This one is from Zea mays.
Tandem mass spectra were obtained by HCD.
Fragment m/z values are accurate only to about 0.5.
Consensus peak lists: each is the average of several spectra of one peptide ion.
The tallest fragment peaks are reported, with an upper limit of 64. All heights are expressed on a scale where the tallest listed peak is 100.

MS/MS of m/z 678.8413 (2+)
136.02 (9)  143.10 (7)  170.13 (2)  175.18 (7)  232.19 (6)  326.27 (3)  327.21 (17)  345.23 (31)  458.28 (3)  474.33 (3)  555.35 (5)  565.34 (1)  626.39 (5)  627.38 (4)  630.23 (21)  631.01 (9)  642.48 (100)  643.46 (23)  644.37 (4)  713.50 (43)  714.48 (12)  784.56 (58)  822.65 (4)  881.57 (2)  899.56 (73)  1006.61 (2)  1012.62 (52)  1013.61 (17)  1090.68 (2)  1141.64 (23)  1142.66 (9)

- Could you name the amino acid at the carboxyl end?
  R, that is, arginine.

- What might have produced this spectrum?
  NTELDAAPAEIGR (confident, 99%)

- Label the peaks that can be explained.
  m/z 175.18: y1
m/z 232.19: y2
m/z 327.21: b3-H2O
m/z 345.23: b3 or y3
m/z 458.28: b4
m/z 474.33: y4
m/z 555.35: b5-H2O
m/z 626.39: b6-H2O
m/z 642.48: y6
m/z 643.46: y6 M+1
m/z 644.37: b6
m/z 713.50: y7
m/z 714.48: y7 M+1
m/z 784.56: y8
m/z 881.57: y9-H2O
m/z 899.56: y9
m/z 1012.62: y10
m/z 1013.61: y10 M+1
m/z 1141.64: y11
m/z 1142.66: y11 M+1

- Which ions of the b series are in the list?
  b4 and b6.